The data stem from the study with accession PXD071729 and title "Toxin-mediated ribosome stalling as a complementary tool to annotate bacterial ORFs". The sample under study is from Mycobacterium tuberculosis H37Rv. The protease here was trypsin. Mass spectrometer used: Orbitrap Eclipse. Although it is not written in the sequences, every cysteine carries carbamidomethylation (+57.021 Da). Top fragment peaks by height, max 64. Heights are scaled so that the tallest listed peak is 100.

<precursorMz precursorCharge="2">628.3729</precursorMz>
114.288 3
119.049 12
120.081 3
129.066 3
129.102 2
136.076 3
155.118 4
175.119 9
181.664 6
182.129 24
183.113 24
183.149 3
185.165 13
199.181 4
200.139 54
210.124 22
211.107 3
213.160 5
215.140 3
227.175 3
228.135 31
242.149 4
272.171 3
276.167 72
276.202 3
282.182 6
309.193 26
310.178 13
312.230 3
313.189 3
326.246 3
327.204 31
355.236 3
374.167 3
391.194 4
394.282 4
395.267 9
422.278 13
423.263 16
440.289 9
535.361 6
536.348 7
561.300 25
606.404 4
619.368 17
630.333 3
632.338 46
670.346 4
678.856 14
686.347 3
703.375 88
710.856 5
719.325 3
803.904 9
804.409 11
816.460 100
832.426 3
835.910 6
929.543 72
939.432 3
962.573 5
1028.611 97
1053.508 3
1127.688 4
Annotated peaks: 129.066 is int AG, 175.119 is y1, 185.165 is int VI-28, 199.181 is int IL-28, 200.139 is a2, 210.124 is b2-18, 211.107 is b2-17, 213.160 is int VI, 227.175 is int IL, 228.135 is b2, 242.149 is int AGL, 276.167 is y2, 309.193 is b3-18, 310.178 is b3-17, 312.230 is int VVI, 313.189 is int LAAG, 326.246 is int VIL, 327.204 is b3, 374.167 is y3-17, 391.194 is y3, 422.278 is b4-18, 423.263 is b4-17, 440.289 is b4, 535.361 is b5-18, 536.348 is b5-17, 561.300 is y5, 606.404 is b6-18, 619.368 is precursor-18(2+), 632.338 is y6, 686.347 is y7-17, 703.375 is y7, 816.460 is y8, 929.543 is y9, 962.573 is b10-18, 1028.611 is y10, 1127.688 is y11
Proposed peptide: QVVILAAGLDTR, probability 99%
Formula: C55H98N16O17
Calculated monoisotopic mass: 1254.7296 Da
Precursor error: +1.3 ppm
Share of listed intensity explained: 82%
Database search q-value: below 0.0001
Protein's organism: Mycobacterium tuberculosis